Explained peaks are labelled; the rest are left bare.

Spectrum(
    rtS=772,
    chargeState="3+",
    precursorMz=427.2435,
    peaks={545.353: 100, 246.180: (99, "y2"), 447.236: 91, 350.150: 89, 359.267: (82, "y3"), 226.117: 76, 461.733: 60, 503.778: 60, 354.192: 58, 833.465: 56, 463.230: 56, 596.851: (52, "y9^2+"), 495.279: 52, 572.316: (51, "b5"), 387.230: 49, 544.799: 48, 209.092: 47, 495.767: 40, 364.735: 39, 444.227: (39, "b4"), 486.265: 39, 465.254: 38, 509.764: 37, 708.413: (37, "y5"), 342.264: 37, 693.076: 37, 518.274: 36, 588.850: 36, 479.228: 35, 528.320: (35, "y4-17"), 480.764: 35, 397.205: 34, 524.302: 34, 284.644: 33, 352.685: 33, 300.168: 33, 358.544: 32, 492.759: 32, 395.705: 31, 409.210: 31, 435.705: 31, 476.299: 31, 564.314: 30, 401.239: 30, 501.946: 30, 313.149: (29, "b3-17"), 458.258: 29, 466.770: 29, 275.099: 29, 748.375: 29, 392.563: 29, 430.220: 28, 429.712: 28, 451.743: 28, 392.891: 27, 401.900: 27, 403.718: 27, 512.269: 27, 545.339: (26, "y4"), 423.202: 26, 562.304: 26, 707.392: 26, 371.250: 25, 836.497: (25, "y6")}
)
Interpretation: SNKNKYWLVK (0.99)
Theoretical neutral mass: 1278.7085 Da; Precursor mass error: +0.2 ppm; Share of listed intensity explained: 18%; Cleavages seen: 6 of 9; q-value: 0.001

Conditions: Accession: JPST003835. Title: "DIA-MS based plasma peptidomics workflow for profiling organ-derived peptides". Organism of origin: Mus musculus. Experimental condition: material: muscle; extract: endogenous peptide extract. The workflow contained no protease digestion step. The peptides were measured on timsTOF HT.